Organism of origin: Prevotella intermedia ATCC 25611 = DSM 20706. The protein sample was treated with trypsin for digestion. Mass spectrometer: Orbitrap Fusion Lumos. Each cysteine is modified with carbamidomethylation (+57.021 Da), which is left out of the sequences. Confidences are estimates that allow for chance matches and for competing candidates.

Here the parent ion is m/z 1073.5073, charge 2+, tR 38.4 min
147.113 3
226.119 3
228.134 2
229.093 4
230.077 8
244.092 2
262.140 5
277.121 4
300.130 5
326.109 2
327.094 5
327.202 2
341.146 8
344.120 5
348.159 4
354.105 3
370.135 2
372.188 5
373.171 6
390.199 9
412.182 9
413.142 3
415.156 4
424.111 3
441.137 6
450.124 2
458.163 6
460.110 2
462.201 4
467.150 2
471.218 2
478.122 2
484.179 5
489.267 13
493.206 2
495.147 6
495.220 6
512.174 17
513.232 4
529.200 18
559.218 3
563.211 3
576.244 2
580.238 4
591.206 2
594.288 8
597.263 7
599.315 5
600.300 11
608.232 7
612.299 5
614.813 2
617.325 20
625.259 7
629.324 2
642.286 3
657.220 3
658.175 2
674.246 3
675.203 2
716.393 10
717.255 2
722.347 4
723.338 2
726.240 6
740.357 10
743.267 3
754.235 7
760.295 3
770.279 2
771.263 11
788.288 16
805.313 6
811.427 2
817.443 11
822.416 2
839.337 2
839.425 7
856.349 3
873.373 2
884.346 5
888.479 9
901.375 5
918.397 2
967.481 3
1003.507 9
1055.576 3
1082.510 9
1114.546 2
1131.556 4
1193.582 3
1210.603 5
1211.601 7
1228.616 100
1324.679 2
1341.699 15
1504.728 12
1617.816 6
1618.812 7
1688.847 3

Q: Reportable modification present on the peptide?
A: Yes. Modification(s): dioxidation on M7.

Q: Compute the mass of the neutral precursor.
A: M = (m/z − 1.00728) × 2 = 2145.000 Da.

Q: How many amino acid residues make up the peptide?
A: 19 residues in total.

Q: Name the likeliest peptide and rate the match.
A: NDNNALM[+31.9898]IPQDATVQVQDK
Certainty: high

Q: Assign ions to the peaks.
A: y1 at 147.113 | y2 at 262.140 | y3 at 390.199 | y4 at 489.267 | y5 at 617.325 | y6 at 716.393 | y7 at 817.443 | y8 at 888.479 | y9 at 1003.507 | y10 at 1131.556 | y11 at 1228.616 | y11^2 at 614.813 | y12 at 1341.699 | y13 at 1504.728 | y14 at 1617.816 | y15 at 1688.847 | b2 at 230.077 | b3 at 344.120 | b4 at 458.163 | b5 at 529.200 | b6 at 642.286 | b7 at 805.313 | b8 at 918.397 | y3-H2O at 372.188 | y3-NH3 at 373.171 | y5-H2O at 599.315 | y5-NH3 at 600.300 | y10-NH3 at 1114.546 | y11-H2O at 1210.603 | y11-NH3 at 1211.601 | y12-NH3 at 1324.679 | b3-H2O at 326.109 | b3-NH3 at 327.094 | b4-NH3 at 441.137 | b5-NH3 at 512.174 | b6-NH3 at 625.259 | b7-NH3 at 788.288 | b8-NH3 at 901.375 | int PQ at 226.119 | int VQ at 228.134 | int NN at 229.093 | int QD at 244.092 | int LM[+31.9898] at 277.121 | int NNA at 300.130 | int VQV at 327.202 | int PQD at 341.146 | int ALM[+31.9898] at 348.159 | int PQDA at 412.182 | int DNNA at 415.156 | int NALM[+31.9898] at 462.201 | int QVQD at 471.218 | int PQDAT at 513.232 | int PQDATV at 612.299 | y14 iso1 at 1618.812